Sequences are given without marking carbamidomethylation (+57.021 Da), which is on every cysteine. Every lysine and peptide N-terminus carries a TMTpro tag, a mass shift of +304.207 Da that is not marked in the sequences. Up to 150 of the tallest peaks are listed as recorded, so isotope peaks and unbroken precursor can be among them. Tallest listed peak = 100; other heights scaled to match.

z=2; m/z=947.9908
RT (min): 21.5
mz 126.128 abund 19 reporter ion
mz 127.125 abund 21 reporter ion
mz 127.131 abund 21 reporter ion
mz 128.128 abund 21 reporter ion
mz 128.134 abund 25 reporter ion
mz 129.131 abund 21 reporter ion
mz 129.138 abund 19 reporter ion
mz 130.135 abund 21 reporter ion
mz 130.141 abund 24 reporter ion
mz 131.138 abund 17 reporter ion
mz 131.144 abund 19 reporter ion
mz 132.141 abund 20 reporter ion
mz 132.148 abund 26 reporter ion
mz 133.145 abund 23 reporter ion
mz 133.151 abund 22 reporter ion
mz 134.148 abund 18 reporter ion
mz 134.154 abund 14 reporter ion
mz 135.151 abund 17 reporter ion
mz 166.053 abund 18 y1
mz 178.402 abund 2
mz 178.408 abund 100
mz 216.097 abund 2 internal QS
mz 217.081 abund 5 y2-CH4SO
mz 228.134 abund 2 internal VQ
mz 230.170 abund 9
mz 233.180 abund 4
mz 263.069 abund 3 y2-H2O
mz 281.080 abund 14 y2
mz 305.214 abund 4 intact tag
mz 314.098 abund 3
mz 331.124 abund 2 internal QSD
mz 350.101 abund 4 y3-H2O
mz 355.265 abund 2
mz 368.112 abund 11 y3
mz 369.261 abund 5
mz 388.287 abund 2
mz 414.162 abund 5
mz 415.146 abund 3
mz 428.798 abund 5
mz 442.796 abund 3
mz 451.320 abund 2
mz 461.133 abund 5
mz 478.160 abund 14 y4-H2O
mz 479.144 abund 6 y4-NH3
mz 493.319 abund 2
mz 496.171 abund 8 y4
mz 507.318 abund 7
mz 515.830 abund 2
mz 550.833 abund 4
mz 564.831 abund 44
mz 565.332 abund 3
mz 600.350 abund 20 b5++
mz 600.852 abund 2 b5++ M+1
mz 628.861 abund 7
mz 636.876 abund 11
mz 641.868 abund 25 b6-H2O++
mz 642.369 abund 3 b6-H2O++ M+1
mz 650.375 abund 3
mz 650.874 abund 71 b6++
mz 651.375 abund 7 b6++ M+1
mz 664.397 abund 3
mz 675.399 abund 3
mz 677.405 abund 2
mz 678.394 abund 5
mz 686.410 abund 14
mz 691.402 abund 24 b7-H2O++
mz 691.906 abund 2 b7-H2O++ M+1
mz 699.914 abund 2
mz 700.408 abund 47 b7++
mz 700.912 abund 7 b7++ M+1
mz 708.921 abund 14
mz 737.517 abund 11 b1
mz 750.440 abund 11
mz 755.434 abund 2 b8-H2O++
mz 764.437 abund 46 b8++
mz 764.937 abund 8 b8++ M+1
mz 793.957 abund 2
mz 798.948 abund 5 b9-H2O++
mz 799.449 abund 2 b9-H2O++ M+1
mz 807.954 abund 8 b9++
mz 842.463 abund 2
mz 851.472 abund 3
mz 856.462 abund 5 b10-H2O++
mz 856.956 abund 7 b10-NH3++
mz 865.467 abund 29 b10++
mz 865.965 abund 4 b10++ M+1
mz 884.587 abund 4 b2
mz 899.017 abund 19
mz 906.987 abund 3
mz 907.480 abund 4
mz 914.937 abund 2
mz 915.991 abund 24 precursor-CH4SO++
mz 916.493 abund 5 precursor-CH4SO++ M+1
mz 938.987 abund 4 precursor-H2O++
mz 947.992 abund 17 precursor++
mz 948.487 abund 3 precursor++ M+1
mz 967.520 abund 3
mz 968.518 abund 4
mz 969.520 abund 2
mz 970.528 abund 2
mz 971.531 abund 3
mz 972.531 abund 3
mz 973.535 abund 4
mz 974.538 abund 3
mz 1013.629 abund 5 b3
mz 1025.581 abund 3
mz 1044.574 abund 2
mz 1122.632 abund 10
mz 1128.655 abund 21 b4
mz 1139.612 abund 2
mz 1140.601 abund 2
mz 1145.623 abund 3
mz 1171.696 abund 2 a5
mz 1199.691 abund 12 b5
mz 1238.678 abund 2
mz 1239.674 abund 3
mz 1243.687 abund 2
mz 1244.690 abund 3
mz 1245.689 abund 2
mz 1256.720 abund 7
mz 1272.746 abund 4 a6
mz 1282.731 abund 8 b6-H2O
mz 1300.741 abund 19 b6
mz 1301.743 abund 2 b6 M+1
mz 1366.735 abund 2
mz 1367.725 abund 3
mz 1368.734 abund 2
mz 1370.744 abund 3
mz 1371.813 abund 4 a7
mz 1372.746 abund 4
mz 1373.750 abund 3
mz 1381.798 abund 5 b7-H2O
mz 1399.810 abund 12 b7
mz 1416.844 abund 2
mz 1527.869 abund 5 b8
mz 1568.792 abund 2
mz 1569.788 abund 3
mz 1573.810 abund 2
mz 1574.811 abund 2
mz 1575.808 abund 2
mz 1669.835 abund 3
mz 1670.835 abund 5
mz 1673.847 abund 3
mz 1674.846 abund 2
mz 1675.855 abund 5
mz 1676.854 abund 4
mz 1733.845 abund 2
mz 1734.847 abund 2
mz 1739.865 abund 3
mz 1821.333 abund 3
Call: KFEDATVQSDM(+15.99)
Probability correct: 0.99
PTMs: oxidation on M11
Chemical formula: C69[13C]14H133N15[15N]4O28S
Error: +1.6 ppm
Matched intensity: 68%
Cleavages seen: 10 of 10
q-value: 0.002
Taxon: Homo sapiens
Cleavage: one end was not made by the enzyme

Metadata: Sampled organism(s): Homo sapiens. Cleaved with trypsin. Run on Orbitrap Fusion Lumos, fragmented with HCD.